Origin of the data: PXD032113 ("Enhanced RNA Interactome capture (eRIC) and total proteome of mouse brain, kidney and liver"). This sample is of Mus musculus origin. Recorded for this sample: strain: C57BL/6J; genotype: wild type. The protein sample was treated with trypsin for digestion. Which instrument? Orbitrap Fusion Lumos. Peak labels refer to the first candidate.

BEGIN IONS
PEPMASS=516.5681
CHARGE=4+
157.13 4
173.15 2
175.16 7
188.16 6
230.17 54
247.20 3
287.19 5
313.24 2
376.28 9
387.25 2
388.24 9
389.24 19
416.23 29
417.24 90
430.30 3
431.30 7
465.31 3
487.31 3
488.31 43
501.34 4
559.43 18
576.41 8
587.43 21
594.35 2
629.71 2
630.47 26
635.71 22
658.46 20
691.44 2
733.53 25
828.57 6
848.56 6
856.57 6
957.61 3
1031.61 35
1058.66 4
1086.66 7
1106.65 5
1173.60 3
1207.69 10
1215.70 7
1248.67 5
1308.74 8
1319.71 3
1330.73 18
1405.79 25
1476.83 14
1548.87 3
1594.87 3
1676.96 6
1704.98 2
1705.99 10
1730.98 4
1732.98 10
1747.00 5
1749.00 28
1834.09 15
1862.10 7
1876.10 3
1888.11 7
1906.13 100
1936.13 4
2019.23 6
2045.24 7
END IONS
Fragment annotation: 376.28 = y1+, 733.53 = y2+, 848.56 = y3+, 1106.65 = y5+, 1207.69 = y6+, 1308.74 = y7+, 1405.79 = y8+, 1476.83 = y9+, 587.43 = b1+, 658.46 = b2+, 856.57 = b4+, 957.61 = b5+, 1086.66 = b6+, 1215.70 = b7+, 1330.73 = b8+, 559.43 = a1+, 630.47 = a2+, 828.57 = a4+, 1058.66 = a6+, 230.17 = cleaved tag
Likeliest peptide: [+229.1629]-K[+229.1629]APTTEEDK[+229.1629]K[+229.1629] 0.99
Chemical formula: C80[13C]16H163N17[15N]4O27
Mass error: -0.6 ppm
Backbone bonds with an ion: 9 of 9
Protein: Eukaryotic translation initiation factor 3 subunit C (Eif3c, Q8R1B4)
Position in protein: 257-266
Protein's organism: Mus musculus
Precursor neutral mass: 2062.243 Da
Order not shown by the fragments: none